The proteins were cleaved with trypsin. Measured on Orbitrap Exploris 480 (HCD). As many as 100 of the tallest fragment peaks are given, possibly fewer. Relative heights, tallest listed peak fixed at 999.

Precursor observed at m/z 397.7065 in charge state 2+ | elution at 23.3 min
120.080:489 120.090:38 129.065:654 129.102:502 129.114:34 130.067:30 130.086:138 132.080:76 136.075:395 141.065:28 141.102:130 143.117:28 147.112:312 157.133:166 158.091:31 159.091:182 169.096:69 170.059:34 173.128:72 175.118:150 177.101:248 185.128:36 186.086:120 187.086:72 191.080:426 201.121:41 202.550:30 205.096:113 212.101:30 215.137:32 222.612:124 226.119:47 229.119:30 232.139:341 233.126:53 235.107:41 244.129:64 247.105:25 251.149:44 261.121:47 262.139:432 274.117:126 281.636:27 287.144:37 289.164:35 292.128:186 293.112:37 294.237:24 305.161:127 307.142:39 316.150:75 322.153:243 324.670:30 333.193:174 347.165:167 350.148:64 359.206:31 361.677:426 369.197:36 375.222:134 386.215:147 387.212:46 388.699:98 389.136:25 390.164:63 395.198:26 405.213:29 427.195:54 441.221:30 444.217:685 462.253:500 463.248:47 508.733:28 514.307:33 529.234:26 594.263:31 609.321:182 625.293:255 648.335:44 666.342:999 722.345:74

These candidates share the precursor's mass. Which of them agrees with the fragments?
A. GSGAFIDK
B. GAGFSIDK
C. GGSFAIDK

Answer: B
Count of matched b and y ions: 4 for A, 10 for B and 4 for C.

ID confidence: 0.99
Peaks accounted for:
y1	147.112
y2	262.139
y3	375.222
y4	462.253
y5	609.321
y5++	305.161
y6	666.342
y7++	369.197
b2	129.065
b3	186.086
y1-H2O	129.102
y1-NH3	130.086
y2-H2O	244.129
y6-H2O	648.335
y6-H2O++	324.670
a3	158.091
parent-H2O++	388.699
int. GFS-H2O	274.117
int. GFS	292.128
int. SID	316.150
int. GFSI	405.213
immonium F	120.080
b2 isotope	130.067